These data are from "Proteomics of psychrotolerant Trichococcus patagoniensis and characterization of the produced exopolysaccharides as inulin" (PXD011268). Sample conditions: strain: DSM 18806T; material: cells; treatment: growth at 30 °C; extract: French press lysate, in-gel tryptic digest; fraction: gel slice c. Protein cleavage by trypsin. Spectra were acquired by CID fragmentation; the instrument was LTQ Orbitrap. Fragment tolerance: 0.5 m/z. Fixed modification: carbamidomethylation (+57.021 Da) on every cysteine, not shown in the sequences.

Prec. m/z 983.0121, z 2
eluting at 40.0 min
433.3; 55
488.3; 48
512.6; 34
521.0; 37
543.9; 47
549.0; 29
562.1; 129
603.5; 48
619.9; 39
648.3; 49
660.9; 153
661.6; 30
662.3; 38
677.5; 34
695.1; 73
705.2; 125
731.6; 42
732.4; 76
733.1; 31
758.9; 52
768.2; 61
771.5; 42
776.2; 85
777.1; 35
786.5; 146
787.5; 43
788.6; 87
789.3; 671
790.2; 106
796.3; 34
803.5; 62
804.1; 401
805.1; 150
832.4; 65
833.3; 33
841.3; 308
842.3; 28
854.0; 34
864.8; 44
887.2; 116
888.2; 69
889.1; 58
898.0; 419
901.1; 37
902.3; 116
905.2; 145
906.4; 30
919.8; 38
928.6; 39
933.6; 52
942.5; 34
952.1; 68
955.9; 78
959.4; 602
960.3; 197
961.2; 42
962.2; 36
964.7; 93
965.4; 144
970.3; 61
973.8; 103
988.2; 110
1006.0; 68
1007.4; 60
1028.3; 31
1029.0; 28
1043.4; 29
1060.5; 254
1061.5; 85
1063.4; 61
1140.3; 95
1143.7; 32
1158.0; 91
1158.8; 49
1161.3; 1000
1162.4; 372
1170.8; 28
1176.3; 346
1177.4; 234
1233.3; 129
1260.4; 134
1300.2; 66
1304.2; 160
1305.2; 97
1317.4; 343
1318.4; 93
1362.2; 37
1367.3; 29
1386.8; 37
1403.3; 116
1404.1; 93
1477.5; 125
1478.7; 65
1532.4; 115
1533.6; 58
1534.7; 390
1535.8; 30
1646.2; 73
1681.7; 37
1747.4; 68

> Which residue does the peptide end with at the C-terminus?
The residue is lysine (K).

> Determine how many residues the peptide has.
Its length is 20 residues.

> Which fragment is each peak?
543.9 -> y5-H2O | 562.1 -> y5 | 660.9 -> y6 | 705.2 -> b7 | 776.2 -> a8 | 789.3 -> y8 | 790.2 -> y8 isotope | 804.1 -> b8 | 805.1 -> b8 isotope | 841.3 -> y17 2+ | 887.2 -> b9-H2O | 888.2 -> b9-H2O isotope | 898.0 -> y18 2+ | 902.3 -> y9 | 905.2 -> b9 | 959.4 -> y10 | 960.3 -> y10 isotope | 973.8 -> precursor-H2O 2+ | 988.2 -> b10-H2O | 1060.5 -> y11 | 1061.5 -> y11 isotope | 1063.4 -> b11 | 1161.3 -> y12 | 1162.4 -> y12 isotope | 1176.3 -> b12 | 1177.4 -> b12 isotope | 1233.3 -> b13 | 1260.4 -> y13 | 1304.2 -> b14 | 1305.2 -> b14 isotope | 1317.4 -> y14 | 1318.4 -> y14 isotope | 1403.3 -> b15 | 1477.5 -> y15 | 1478.7 -> y15 isotope | 1532.4 -> b16 | 1533.6 -> b16 isotope | 1534.7 -> y16 | 1535.8 -> y16 isotope | 1681.7 -> y17

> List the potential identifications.
VALFGCGVTTGLGAVENTAK 99%